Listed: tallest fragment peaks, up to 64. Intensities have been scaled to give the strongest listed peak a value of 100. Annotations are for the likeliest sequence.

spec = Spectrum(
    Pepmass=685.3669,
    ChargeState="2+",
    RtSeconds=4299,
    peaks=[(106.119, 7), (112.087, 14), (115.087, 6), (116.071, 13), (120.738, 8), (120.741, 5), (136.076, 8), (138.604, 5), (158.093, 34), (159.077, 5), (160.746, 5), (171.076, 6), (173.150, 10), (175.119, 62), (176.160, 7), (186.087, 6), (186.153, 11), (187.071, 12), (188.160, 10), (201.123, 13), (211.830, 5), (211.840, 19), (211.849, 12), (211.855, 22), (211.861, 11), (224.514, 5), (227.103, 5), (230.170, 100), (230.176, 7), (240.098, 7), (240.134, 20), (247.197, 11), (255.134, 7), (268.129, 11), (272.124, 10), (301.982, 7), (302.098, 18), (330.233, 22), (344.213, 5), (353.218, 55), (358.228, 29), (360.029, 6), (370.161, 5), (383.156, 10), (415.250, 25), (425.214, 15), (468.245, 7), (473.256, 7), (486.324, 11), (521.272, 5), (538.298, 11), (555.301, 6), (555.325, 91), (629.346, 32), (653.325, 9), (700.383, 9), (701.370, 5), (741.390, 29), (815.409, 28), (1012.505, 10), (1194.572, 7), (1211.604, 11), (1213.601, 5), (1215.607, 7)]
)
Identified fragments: y1 +R 175.119 | y5 555.325 | y7 +AD 741.390 | y10 +GVD 1012.505 | b1 +[TMT6plex]-Q 358.228 | b2 +G 415.250 | b4 +VD 629.346 | b5 +A 700.383 | b6 +D 815.409 | y1-NH3 158.093 | y4-NH3 425.214 | y5-NH3 538.298 | y6-NH3 653.325 | a1 330.233 | a3 486.324 | DA-CO internal 159.077 | DA internal 187.071 | IN[Ammonia-loss]G internal 268.129 | GVD internal 272.124 | DAD internal 302.098 | DIN[Ammonia-loss]G internal 383.156 | immonium R-NH3 112.087 | intact tag 230.170
Peptide call: [TMT6plex]-QGVDADIN[Ammonia-loss]GLR 70%; alternatively none of these 30%
Measured neutral mass: 1368.719 Da

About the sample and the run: Taxonomy: Drosophila melanogaster. Conditions of this sample: material: whole embryos; time: 3-5 h after egg laying (post-MZT); extract: iPOND streptavidin pull-down of EdU-labelled nascent chromatin; multiplexed conditions: EdU pulse and thymidine chase replicates. Protein cleavage by trypsin. Fragmentation method: HCD.